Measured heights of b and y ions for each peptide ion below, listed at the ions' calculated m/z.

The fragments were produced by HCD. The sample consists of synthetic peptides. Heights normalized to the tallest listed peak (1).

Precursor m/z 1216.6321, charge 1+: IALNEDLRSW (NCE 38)
[185.128]=0.39 = b2
[205.097]=0.09 = y1
[292.129]=0.22 = y2
[298.213]=0.10 = b3
[412.255]=0.05 = b4
[448.230]=0.11 = y3
[541.298]=0.05 = b5
[561.314]=1.00 = y4
[656.325]=0.10 = b6
[676.341]=0.09 = y5
[769.409]=0.01 = b7
[805.384]=0.02 = y6
[919.427]=0.02 = y7
[925.510]=0.10 = b8
[1012.542]=0.05 = b9
[1032.511]=0.01 = y8
[1103.548]=0.02 = y9

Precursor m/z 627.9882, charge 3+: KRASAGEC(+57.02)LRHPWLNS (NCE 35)
[106.050]=0.08 = y1
[220.093]=0.12 = y2
[285.203]=0.02 = b2
[333.177]=0.03 = y3
[430.706]=0.03 = b8^2+
[455.238]=0.04 = y7^2+
[487.248]=0.02 = b9^2+
[565.298]=0.53 = b10^2+
[571.331]=0.01 = b6
[616.309]=0.08 = y5
[633.828]=1.00 = b11^2+
[682.354]=0.09 = b12^2+
[700.374]=0.05 = b7
[775.394]=0.32 = b13^2+
[831.936]=0.14 = b14^2+
[860.404]=0.02 = b8
[888.957]=0.02 = b15^2+
[973.488]=0.02 = b9
[1129.589]=0.02 = b10

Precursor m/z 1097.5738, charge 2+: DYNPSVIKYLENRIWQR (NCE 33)
[175.119]=0.26 = y1
[279.098]=0.08 = b2
[303.178]=0.02 = y2
[393.140]=0.11 = b3
[489.257]=0.04 = y3
[577.225]=0.04 = b5
[602.341]=0.05 = y4
[676.294]=0.04 = b6
[703.389]=0.05 = y10^2+
[759.931]=0.04 = y11^2+
[789.378]=0.03 = b7
[809.465]=0.05 = y12^2+
[872.485]=0.10 = y6
[901.507]=0.27 = y14^2+
[958.529]=0.09 = y15^2+
[1040.060]=1.00 = y16^2+
[1080.536]=0.08 = b9
[1193.620]=0.03 = b10
[1322.663]=0.03 = b11

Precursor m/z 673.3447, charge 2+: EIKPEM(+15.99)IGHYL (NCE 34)
[132.102]=0.57 = y1
[243.134]=0.80 = b2
[295.165]=0.54 = y2
[371.229]=0.17 = b3
[432.224]=0.22 = y3
[489.246]=0.38 = y4
[552.281]=0.45 = y9^2+
[602.330]=0.23 = y5
[914.465]=0.20 = b8
[975.460]=1.00 = y8

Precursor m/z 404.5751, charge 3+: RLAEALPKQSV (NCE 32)
[118.086]=0.10 = y1
[205.118]=0.03 = y2
[270.192]=0.02 = b2
[279.666]=0.11 = y5^2+
[333.177]=0.08 = y3
[336.208]=0.02 = y6^2+
[341.230]=0.09 = b3
[461.272]=0.08 = y4
[470.272]=0.71 = b4
[504.303]=0.02 = b9^2+
[541.309]=1.00 = b5
[547.819]=0.02 = b10^2+
[558.325]=0.36 = y5
[654.393]=0.14 = b6
[879.541]=0.01 = b8

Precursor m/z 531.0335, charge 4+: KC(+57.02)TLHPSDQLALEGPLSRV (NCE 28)
[118.086]=0.06 = y1
[274.187]=0.02 = y2
[286.182]=0.31 = y5^2+
[314.692]=0.18 = y6^2+
[356.503]=0.01 = b9^3+
[361.219]=0.16 = y3
[379.214]=0.02 = y7^2+
[394.197]=0.02 = b10^3+
[417.877]=0.07 = b11^3+
[435.756]=0.03 = y8^2+
[455.571]=0.02 = b12^3+
[470.221]=0.02 = b8^2+
[474.303]=0.13 = y4
[498.585]=0.01 = b13^3+
[503.265]=0.02 = b4
[517.593]=0.01 = b14^3+
[534.251]=0.36 = b9^2+
[571.356]=0.38 = y5
[590.793]=0.44 = b10^2+
[626.311]=1.00 = b11^2+
[628.378]=0.46 = y6
[640.324]=0.05 = b5
[682.853]=0.33 = b12^2+
[737.376]=0.02 = b6
[747.375]=0.09 = b13^2+
[757.420]=0.21 = y7
[775.885]=0.06 = b14^2+
[870.504]=0.06 = y8

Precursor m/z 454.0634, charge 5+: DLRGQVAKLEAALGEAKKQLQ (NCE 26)
[147.076]=0.13 = y1
[193.113]=0.04 = b3^2+
[221.624]=0.01 = b4^2+
[229.118]=0.05 = b2
[260.160]=0.03 = y2
[285.653]=0.05 = b5^2+
[301.175]=0.01 = y8^3+
[322.708]=0.01 = y5^2+
[335.188]=0.01 = b6^2+
[338.870]=0.10 = y9^3+
[358.227]=0.17 = y6^2+
[362.549]=0.02 = y10^3+
[370.880]=0.01 = b10^3+
[385.219]=0.05 = b3
[386.228]=0.02 = y11^3+
[388.219]=0.01 = y3
[394.559]=0.01 = b11^3+
[422.748]=0.03 = y7^2+
[434.754]=0.02 = b8^2+
[451.259]=1.00 = y8^2+
[466.937]=0.01 = y13^3+
[491.296]=0.03 = b9^2+
[507.801]=0.81 = y9^2+
[509.635]=0.10 = y14^3+
[516.314]=0.04 = y4
[533.314]=0.50 = y15^3+
[543.319]=0.25 = y10^2+
[555.817]=0.14 = b10^2+
[566.337]=0.40 = y16^3+
[570.299]=0.23 = b5
[578.838]=0.13 = y11^2+
[584.332]=0.04 = b17^3+
[591.336]=0.20 = b11^2+
[626.854]=0.18 = b12^2+
[628.030]=0.03 = y18^3+
[643.359]=0.12 = y12^2+
[644.409]=0.04 = y5
[669.368]=0.08 = b6
[683.396]=0.03 = b13^2+
[699.901]=0.18 = y13^2+
[715.446]=0.04 = y6
[740.405]=0.11 = b7
[763.949]=0.03 = y14^2+
[799.467]=0.01 = y15^2+
[868.500]=0.03 = b8
[901.510]=0.04 = y8

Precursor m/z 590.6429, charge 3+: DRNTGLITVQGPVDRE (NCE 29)
[148.060]=0.61 = y1
[304.162]=0.12 = y2
[308.158]=0.15 = y5^2+
[336.669]=0.06 = y6^2+
[400.698]=0.06 = y7^2+
[419.188]=0.14 = y3
[436.235]=0.17 = b8^2+
[518.257]=0.11 = y4
[544.247]=0.05 = b5
[578.309]=0.08 = b11^2+
[615.310]=0.37 = y5
[657.331]=0.48 = b6
[672.331]=1.00 = y6
[770.416]=0.31 = b7
[800.390]=0.60 = y7
[811.934]=0.04 = b15^2+
[871.463]=0.31 = b8
[899.458]=0.11 = y8
[970.532]=0.13 = b9
[1000.506]=0.09 = y9
[1098.590]=0.05 = b10